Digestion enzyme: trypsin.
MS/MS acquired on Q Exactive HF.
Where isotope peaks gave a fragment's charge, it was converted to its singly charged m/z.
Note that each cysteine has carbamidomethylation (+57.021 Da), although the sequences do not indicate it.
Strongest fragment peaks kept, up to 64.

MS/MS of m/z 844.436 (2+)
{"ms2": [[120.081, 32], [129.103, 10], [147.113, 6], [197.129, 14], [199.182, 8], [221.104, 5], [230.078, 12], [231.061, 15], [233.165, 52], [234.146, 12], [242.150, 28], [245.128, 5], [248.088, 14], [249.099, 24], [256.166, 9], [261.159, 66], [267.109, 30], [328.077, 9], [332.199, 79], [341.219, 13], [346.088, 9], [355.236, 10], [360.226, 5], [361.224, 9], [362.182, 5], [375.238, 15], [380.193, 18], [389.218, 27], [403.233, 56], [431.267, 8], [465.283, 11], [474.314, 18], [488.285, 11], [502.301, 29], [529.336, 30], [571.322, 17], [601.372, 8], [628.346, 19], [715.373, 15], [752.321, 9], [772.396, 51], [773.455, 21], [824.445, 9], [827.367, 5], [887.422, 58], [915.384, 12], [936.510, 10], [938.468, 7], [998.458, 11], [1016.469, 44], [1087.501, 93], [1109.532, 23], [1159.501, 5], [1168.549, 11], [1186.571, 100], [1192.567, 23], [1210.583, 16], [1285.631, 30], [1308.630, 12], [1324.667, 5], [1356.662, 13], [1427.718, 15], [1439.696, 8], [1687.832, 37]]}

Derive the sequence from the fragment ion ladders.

Precursor at m/z 844.436 and 2+, hence neutral mass 1686.857 Da.

y ladder from the C-terminus, baseline water + proton = 19.018:
y1 147.113: +128.095 = K
y3 360.226: +213.113 = a mass that would fit G + R, or N + V
y5 571.322: +211.096 = a mass that would fit N + P
y6 628.346: +57.024 = G
y7 715.373: +87.027 = S
y8 772.396: +57.023 = G
y9 887.422: +115.026 = perhaps D
y10 1016.469: +129.047 = E
y11 1087.501: +71.032 = A
y12 1186.571: +99.070 = V
y13 1285.631: +99.060 = V
y14 1356.662: +71.031 = A
Whole peptide (MH+) minus the last y ion: 331.20 = a gap, not read here

b ions, from the N-terminus, starting at a proton (1.007):
b2 261.159: +260.152 = a mass that would fit F + L/I
b3 332.199: +71.040 = A
b4 403.233: +71.034 = A
b5 502.301: +99.068 = V
b6 601.372: +99.071 = V
b? 1427.718: +826.346 = a gap, not read here
Difference between MH+ less water and the last b ion: 242.14 = a mass that would fit E + L/I, or K + N

Given the precursor mass, the b ion at 1427.718 and the y ion at 360.226 break bonds that are 99.07 apart: V
Given the precursor mass, the b ion at 1427.718 and the y ion at 147.113 break bonds that are 114.04 apart: N

Result: (260.152 Da)AAVVAE(115.026 Da)GSG(211.096 Da)VNK, incomplete where a mass is shown.

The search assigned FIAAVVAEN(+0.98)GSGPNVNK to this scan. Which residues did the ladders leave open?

The gap of 260.152 is FI, calculated 260.152.
The gap of 115.026 is N(+0.98), calculated 115.027.
The gap of 211.096 is PN, calculated 211.096.
The whole peptide comes to 1686.858 Da, against 1686.857 measured.

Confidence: 99%
Peaks accounted for: 147.113 y1 | 360.226 y3 | 571.322 y5 | 628.346 y6 | 715.373 y7 | 772.396 y8 | 887.422 y9 | 1016.469 y10 | 1087.501 y11 | 1186.571 y12 | 1285.631 y13 | 1356.662 y14 | 261.159 b2 | 332.199 b3 | 403.233 b4 | 502.301 b5 | 601.372 b6 | 1427.718 b15 | 129.103 y1-H2O | 998.458 y10-H2O | 1168.549 y12-H2O | 233.165 a2 | 375.238 a4 | 242.150 int(AAV) | 256.166 int(IAA) | 341.219 int(AAVV) | 355.236 int(IAAV) | 120.081 F immonium